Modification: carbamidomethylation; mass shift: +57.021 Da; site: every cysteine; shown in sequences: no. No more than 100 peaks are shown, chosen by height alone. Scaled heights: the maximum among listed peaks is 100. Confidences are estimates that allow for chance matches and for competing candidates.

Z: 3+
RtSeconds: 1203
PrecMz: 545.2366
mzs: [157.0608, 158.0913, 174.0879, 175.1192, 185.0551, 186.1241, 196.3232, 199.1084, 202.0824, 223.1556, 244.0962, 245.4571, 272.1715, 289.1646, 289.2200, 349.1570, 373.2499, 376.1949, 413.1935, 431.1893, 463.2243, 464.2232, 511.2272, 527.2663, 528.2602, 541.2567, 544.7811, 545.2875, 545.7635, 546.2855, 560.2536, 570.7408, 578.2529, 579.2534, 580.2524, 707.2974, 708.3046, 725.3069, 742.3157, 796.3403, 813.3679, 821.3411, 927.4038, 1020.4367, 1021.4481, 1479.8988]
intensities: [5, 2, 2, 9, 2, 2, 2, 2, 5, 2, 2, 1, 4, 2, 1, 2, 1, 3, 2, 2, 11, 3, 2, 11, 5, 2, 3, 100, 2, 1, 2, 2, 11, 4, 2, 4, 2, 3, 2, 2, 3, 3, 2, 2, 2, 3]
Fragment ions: 175.12 [y1 +R], 289.16 [y2 +N], 376.19 [y3 +S], 463.22 [y4 +S], 578.25 [y5 +D], 707.30 [y6 +E], 821.34 [y7 +N], 1020.44 [y10 +GAA], 202.08 [b2 +SN], 349.16 [b3 +F], 813.37 [b8], 927.40 [b9 +N], 158.09 [y1-NH3], 570.74 [y11-NH3++], 185.06 [b2-NH3], 725.31 [b7-NH3], 796.34 [b8-NH3], 174.09 [a2], 413.19 [int FQH], 464.22 [y4 M+1], 579.25 [y5 M+1], 580.25 [y5 M+2], 708.30 [y6 M+1], 1021.45 [y10 M+1]
Match: SNFQHGAANEDSSNR (confident)
Modified residues: none
Share of listed intensity explained: 35%
Bonds covered: 10 of 14
Order not shown by the fragments: S1-N2, Q4-H5, G6-A8

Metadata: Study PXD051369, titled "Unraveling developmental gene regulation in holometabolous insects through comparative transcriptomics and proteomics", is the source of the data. The sample analysed here came from Bombyx mori. Experimental condition: material: whole animal; time: egg, freshly laid (white); stage: egg. Peptides were produced with trypsin as the protease. Instrument used: Orbitrap Exploris 480. Fragmentation used: HCD.